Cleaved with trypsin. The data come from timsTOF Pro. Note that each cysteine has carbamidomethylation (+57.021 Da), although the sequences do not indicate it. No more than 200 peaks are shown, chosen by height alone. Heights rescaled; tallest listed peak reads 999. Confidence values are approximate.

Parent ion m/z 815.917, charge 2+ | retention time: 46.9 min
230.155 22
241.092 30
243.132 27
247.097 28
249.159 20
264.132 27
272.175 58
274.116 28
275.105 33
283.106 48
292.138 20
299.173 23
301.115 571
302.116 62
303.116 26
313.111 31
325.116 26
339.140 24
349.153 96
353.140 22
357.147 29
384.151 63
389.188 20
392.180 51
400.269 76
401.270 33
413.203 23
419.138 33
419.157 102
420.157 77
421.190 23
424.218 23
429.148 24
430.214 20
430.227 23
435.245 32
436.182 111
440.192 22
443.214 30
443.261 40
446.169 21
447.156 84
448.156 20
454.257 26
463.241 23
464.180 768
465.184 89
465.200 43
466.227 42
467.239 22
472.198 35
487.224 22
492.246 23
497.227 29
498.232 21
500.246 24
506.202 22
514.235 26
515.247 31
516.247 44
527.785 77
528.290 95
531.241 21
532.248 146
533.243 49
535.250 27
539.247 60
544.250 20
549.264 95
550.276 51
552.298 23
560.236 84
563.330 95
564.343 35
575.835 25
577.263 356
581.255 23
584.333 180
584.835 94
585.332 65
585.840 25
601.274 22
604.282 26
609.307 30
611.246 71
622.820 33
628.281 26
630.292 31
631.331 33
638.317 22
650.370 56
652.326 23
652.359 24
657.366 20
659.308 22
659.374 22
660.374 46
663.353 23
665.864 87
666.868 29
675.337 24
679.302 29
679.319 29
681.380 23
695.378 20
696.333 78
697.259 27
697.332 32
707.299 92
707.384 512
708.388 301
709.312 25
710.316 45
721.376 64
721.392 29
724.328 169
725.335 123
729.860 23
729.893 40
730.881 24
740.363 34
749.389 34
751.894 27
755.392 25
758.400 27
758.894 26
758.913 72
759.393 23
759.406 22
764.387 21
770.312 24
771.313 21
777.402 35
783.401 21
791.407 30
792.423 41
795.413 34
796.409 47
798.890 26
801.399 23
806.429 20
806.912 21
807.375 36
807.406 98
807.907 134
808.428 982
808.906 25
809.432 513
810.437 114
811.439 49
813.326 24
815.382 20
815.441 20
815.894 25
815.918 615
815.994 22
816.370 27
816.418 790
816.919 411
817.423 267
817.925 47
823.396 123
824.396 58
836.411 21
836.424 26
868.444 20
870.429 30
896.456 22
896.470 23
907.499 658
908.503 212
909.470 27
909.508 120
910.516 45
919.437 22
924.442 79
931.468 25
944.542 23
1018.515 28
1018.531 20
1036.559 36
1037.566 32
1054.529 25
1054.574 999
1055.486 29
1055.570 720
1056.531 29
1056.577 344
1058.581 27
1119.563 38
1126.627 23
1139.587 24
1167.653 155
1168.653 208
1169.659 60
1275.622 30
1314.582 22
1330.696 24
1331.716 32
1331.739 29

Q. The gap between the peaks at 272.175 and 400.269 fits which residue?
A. The step is 128.094; lysine (K) has residue mass 128.095 and matches it.

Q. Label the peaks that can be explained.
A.
ion	m/z
y2 +PR	272.175
y3 +K	400.269
y4 +Y	563.330
y5 +S	650.370
y6 +G	707.384
y7 +T	808.428
y8 +V	907.499
y8++	454.257
y9 +F	1054.574
y9++	527.785
y10 +I	1167.653
y10++	584.333
y11 +Y	1330.696
y11++	665.864
y12++ +Q	729.893
y13++ +G	758.400
b3 +DGQ	301.115
b4 +Y	464.180
b5 +I	577.263
b6 +F	724.328
b7 +V	823.396
b8 +T	924.442
y7-NH3	791.407
y9-H2O	1036.559
y12-NH3++	721.376
y13-H2O++	749.389
b3-H2O	283.106
b4-H2O	446.169
b4-NH3	447.156
b5-NH3	560.236
b6-NH3	707.299
a4	436.182
a5	549.264
a6	696.333
a8	896.456
parent-H2O++	806.912
parent-NH3++	807.406
parent++	815.918
internal GQY	349.153
b3 iso1	302.116
b3 iso2	303.116
y3 iso1	401.270
b4-NH3 iso1	448.156
b4 iso1	465.184
y9++ iso1	528.290
y10++ iso1	584.835
y10++ iso2	585.332
a6 iso1	697.332
y6 iso1	708.388
b6 iso1	725.335
parent-NH3++ iso1	807.907
y7 iso1	809.432
y7 iso2	810.437
y7 iso3	811.439
parent++ iso1	816.418
parent++ iso2	816.919
parent++ iso3	817.423
b7 iso1	824.396
y8 iso1	908.503
y8 iso2	909.508
y8 iso3	910.516
y9-H2O iso1	1037.566
y9 iso1	1055.570
y9 iso2	1056.577
y10 iso1	1168.653
y10 iso2	1169.659

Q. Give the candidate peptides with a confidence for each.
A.
1. DGQYIFVTGSYKPR [0.99]

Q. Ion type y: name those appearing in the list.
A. y2, y3, y4, y5, y6, y7, y8, y9, y10, y11, y12 and y13.